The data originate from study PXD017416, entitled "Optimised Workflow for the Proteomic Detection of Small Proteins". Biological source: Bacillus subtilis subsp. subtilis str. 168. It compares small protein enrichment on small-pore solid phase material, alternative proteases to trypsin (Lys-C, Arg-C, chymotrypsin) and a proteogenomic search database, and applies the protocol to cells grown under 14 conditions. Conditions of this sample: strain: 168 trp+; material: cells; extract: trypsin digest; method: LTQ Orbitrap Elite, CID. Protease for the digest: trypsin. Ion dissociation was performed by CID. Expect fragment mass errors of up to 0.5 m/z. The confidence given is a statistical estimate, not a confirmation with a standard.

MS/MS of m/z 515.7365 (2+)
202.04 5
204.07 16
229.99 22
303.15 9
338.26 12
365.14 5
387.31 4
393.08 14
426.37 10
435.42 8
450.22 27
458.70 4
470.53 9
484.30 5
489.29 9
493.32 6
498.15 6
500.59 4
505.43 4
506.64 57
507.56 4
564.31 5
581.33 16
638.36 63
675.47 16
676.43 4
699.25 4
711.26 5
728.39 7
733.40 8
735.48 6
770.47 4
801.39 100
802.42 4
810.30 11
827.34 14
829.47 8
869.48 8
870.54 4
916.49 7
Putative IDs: {"(cam)-GDYGMFVGK": "more likely than not"}
Fragment annotation: 204.07 is y2; 303.15 is y3; 581.33 is y5; 638.36 is y6; 801.39 is y7; 916.49 is y8; 458.70 is y8^2; 229.99 is b2; 393.08 is b3; 728.39 is b6; 827.34 is b7; 564.31 is y5-17; 202.04 is a2; 365.14 is a3; 450.22 is y4 or b4; 506.64 is precursor-18^2; 802.42 is y7 isotope